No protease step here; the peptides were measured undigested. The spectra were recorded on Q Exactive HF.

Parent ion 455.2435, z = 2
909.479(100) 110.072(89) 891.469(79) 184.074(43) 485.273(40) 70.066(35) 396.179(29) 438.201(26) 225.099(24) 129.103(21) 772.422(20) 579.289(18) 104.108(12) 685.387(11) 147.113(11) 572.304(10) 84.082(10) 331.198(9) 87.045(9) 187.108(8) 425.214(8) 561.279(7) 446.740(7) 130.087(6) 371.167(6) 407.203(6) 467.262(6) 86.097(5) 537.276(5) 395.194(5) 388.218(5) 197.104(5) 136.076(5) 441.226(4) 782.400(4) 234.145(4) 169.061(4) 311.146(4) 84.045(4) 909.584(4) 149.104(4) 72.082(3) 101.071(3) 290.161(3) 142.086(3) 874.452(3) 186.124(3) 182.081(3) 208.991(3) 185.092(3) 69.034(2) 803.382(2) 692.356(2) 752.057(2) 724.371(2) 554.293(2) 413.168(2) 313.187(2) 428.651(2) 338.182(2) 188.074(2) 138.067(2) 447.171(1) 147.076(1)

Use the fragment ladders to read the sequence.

The neutral mass calculated from the precursor m/z 455.2435 and charge 2+ is 908.472 Da.

The y series goes from the C-terminus, and its starting value is water plus a proton (19.018):
y1 147.113: +128.095 = K
y2 234.145: +87.032 = S
y3 331.198: +97.053 = P
y4 388.218: +57.020 = G
y5 485.273: +97.055 = P
y6 572.304: +87.031 = S
y7 685.387: +113.083 = L/I
y8 772.422: +87.035 = S
The last y ion falls 137.06 short of MH+, which corresponds to H

The b-ion series, read from the N-terminus, with a start of 1.007 (one proton):
b2 225.099: +224.092 = a gap that could be H + S
b3 338.182: +113.083 = L/I
b4 425.214: +87.032 = S
b6 579.289: +154.075 = a gap that could be G + P
Gap between the last b ion and the whole peptide (MH+, less water): 312.18 = a gap of unknown composition

matched_peptide = HSLSPGPSK; calculated_mass = 908.472 Da. Telling L from I takes more than these masses.

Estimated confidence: 99%
Peak identities:
| m/z | ion |
|---|---|
| 147.11 | y1 +K |
| 234.15 | y2 +S |
| 331.20 | y3 +P |
| 388.22 | y4 +G |
| 485.27 | y5 +P |
| 572.30 | y6 +S |
| 685.39 | y7 +L |
| 772.42 | y8 +S |
| 225.10 | b2 +HS |
| 338.18 | b3 +L |
| 425.21 | b4 +S |
| 579.29 | b6 +PG |
| 129.10 | y1-H2O |
| 130.09 | y1-NH3 |
| 313.19 | y3-H2O |
| 467.26 | y5-H2O |
| 554.29 | y6-H2O |
| 407.20 | b4-H2O |
| 561.28 | b6-H2O |
| 197.10 | a2 |
| 909.48 | precursor |
| 185.09 | int(SP) |
| 70.07 | imm P |
| 84.08 | imm K-NH3 |
| 86.10 | imm L/I |
| 110.07 | imm H |